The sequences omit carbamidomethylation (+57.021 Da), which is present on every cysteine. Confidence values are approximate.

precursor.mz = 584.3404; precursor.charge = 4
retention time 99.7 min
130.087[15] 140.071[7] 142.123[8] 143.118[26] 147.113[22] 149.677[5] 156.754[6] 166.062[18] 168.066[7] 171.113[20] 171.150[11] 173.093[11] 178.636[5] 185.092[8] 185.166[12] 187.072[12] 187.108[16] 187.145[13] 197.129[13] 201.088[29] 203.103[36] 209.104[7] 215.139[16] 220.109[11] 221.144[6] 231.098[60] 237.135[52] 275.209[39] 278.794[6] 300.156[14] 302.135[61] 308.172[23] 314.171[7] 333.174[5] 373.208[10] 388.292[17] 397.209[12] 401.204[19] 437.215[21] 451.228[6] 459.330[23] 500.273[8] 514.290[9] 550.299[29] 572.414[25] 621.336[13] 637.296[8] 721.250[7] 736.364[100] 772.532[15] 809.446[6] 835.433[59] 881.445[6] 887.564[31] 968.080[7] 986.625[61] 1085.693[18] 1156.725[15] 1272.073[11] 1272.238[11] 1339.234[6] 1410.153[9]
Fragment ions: y1 +K 147.113 | y2 +K 275.209 | y3 +I 388.292 | y4 +A 459.330 | y5 +L 572.414 | y7 +SI 772.532 | y8 +D 887.564 | y9 +V 986.625 | y10 +V 1085.693 | y11 +A 1156.725 | b2 +VH 237.135 | b3 +A 308.172 | b4 +E 437.215 | b5 +L 550.299 | b6 +A 621.336 | b7 +D 736.364 | b8 +V 835.433 | y1-NH3 130.087 | int. AV-CO 143.118 | int. AV 171.113 | int. AE-CO 173.093 | int. AD 187.072 | int. LT-CO 187.145 | int. LT-H2O 197.129 | int. AE 201.088 | int. TE-CO 203.103 | int. HA 209.104 | int. LT 215.139 | int. TE 231.098 | int. LAD 300.156 | int. TEA 302.135 | int. AEL 314.171 | int. TEAV 401.204 | int. HAEL 451.228
ID: VHAELADVLTEAVVDSILAIKK
Chance of being right: 99%
PTMs: none
Chemical formula: C105H180N26O33
Monoisotopic mass: 2333.3206 Da
Matched intensity: 79%
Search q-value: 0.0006
Protein match: T-complex protein 1 subunit zeta (CCT6A, P40227)
Protein positions: 160-181

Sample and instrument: The sample under study is from Homo sapiens. Proteolysis: trypsin. Acquisition: HCD on Q Exactive HF.